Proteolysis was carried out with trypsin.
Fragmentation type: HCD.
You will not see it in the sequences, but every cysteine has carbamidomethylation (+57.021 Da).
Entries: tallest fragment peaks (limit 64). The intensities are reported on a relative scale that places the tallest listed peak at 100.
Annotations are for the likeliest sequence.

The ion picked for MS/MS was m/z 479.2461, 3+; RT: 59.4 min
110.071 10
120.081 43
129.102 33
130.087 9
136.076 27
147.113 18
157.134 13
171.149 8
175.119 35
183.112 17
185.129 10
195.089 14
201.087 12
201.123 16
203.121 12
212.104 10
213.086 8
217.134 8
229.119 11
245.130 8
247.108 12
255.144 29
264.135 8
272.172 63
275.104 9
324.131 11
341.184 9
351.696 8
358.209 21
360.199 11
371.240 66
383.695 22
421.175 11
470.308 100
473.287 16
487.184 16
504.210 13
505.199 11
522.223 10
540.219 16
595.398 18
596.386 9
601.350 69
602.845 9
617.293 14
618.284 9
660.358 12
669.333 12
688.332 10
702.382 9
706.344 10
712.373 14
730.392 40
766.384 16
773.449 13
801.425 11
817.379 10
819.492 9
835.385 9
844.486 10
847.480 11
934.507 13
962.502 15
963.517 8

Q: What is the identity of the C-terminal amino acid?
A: Arginine, i.e. R.

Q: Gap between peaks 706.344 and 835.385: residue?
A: Subtraction gives 129.041, which matches the residue mass of glutamate (E) (129.043).

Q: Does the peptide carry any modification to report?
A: No reportable modification.

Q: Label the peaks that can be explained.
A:
  175.12 y1 +R
  272.17 y2 +P
  371.24 y3 +V
  470.31 y4 +V
  601.35 y5 +M
  730.39 y6 +E
  801.43 y7 +A
  421.18 b3 +QYE
  522.22 b4 +T
  706.34 b6 +LA
  835.39 b7 +E
  255.14 y2-NH3
  275.10 b2-NH3
  504.21 b4-H2O
  505.20 b4-NH3
  617.29 b5-H2O
  618.28 b5-NH3
  688.33 b6-H2O
  817.38 b7-H2O
  264.14 a2
  157.13 internal-LA-CO
  185.13 internal-LA
  201.09 internal-AE
  136.08 Imm-Y

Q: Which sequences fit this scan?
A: QYETLAEMVVPR
Probability: 99%
Runners-up: none

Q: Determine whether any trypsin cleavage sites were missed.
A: Count: 0.

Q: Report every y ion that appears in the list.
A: y1, y2, y3, y4, y5, y6 and y7.